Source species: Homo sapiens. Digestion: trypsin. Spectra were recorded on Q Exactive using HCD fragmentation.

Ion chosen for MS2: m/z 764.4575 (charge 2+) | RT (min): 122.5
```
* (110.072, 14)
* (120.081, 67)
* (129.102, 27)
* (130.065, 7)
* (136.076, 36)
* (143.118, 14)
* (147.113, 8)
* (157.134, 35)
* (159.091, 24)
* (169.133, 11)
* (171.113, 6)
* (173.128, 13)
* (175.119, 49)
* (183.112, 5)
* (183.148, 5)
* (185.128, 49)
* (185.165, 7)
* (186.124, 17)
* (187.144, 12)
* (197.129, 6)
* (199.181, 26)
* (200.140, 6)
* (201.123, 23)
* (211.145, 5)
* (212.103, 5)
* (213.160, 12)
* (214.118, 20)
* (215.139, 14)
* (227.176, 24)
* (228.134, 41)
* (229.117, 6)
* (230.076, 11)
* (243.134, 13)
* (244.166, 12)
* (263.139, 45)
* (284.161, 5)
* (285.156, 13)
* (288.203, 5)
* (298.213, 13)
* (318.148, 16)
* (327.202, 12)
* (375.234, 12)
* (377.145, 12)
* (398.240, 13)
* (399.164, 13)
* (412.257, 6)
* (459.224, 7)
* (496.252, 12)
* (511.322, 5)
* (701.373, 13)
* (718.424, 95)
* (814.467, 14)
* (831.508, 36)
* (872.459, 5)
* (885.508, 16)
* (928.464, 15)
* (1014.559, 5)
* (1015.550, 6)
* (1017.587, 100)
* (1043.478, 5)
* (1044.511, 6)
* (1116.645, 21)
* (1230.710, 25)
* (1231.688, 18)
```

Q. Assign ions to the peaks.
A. 120.081 is immonium F, 157.134 is a2, 159.091 is immonium W, 175.119 is y1, 183.148 is int. IP-CO, 185.128 is b2, 186.124 is int. NV-CO, 199.181 is int. LI-CO, 200.140 is int. IN-CO, 211.145 is int. IP, 214.118 is int. NV, 227.176 is int. LI, 228.134 is int. IN, 284.161 is int. PSV, 288.203 is y2, 298.213 is b3, 327.202 is int. INV, 412.257 is b4, 511.322 is b5, 718.424 is y6, 831.508 is y7, 1017.587 is y8

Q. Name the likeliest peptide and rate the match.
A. ALINVWIPSVFLR
Estimated confidence: very strong
Alternative assignments: -